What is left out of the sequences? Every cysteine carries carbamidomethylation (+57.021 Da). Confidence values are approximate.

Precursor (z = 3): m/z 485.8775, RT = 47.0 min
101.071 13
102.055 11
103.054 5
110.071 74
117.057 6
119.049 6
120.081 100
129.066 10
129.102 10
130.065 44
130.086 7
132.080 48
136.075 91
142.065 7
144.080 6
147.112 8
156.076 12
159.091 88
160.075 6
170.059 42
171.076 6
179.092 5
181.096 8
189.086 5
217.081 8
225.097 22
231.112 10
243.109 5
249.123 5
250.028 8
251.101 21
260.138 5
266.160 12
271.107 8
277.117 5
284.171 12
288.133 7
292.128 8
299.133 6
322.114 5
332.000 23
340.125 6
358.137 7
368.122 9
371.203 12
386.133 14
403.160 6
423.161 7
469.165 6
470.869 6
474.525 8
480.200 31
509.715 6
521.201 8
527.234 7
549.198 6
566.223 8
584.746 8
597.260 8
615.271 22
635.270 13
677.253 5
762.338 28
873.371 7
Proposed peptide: WTDYQFEDSHK [firm]
PTMs: none; Molecular formula: C66H86N16O22; Calculated mass: 1454.6103 Da; Error: +0.3 ppm; Explained intensity: 65%; Precursor neutral mass: 1454.611 Da; Order not fixed by the main ion series: E7-D8
Ion assignments: 101.071 -> immonium Q, 102.055 -> immonium E, 110.071 -> immonium H, 120.081 -> immonium F, 129.102 -> y(1)-H2O, 130.086 -> y(1)-NH3, 136.075 -> immonium Y, 147.112 -> y(1), 159.091 -> immonium W, 189.086 -> int(TD-CO), 217.081 -> int(TD), 225.097 -> int(SH), 249.123 -> int(FE-CO), 260.138 -> a(2), 266.160 -> y(2)-H2O, 277.117 -> int(FE), 284.171 -> y(2), 288.133 -> b(2), 292.128 -> int(YQ), 299.133 -> y(5)-H2O++, 322.114 -> int(DSH-H2O), 340.125 -> int(DSH), 371.203 -> y(3), 403.160 -> b(3), 469.165 -> int(EDSH), 480.200 -> precursor-NH3+++, 527.234 -> y(8)++, 566.223 -> b(4), 584.746 -> y(9)++, 597.260 -> y(5)-H2O, 615.271 -> y(5), 635.270 -> y(10)++, 677.253 -> b(5)-NH3, 762.338 -> y(6), 873.371 -> y(7)-NH3

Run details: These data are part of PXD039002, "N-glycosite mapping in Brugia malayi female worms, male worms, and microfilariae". Sample from Brugia malayi. Sample conditions: material: whole worms; time: adult female; treatment: PNGase F deglycosylation in 18O water; extract: total tryptic peptides (no enrichment). For digestion, trypsin was used. These are HCD spectra acquired on Q Exactive.